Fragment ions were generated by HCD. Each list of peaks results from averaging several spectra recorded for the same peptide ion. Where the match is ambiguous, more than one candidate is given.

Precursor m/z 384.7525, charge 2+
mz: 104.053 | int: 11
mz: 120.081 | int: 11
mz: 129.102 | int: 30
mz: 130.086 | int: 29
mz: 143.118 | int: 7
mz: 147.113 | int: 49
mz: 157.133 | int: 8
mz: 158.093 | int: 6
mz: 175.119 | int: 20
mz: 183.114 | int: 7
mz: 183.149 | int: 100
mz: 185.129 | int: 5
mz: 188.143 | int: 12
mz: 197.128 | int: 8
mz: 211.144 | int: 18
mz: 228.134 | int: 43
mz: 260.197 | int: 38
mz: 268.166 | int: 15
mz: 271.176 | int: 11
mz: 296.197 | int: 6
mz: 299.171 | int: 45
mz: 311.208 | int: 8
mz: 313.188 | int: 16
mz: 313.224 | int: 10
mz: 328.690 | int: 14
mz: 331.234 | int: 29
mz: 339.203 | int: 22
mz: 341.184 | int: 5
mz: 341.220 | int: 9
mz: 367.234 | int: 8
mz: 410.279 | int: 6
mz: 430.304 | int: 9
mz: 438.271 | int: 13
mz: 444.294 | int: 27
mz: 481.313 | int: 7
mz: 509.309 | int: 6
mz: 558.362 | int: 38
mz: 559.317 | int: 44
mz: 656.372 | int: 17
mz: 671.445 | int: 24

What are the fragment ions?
{"y1": 147.113, "y2": 260.197, "y3": 331.234, "y4": 430.304, "y6": 558.362, "y7": 671.445, "b2": 211.144, "b3": 268.166, "b4": 339.203, "b5": 438.271, "b6": 509.309, "y1-H2O": 129.102, "y1-NH3": 130.086, "y3-H2O": 313.224, "a2": 183.149, "a4": 311.208, "a5": 410.279, "a6": 481.313, "internal AL-CO": 157.133, "internal AL": 185.129, "internal GAV": 228.134, "internal GAVA": 299.171, "internal LGAV": 341.220}

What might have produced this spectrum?
PLGAVALK
Chance of being right: 0.99
Alternatives: n/a

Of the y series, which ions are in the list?
y1, y2, y3, y4, y6 and y7.

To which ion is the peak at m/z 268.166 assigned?
m/z 268.166 is due to b3, that is, the first 3 residues (PLG), charge 1+.

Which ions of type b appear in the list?
b2, b3, b4, b5 and b6.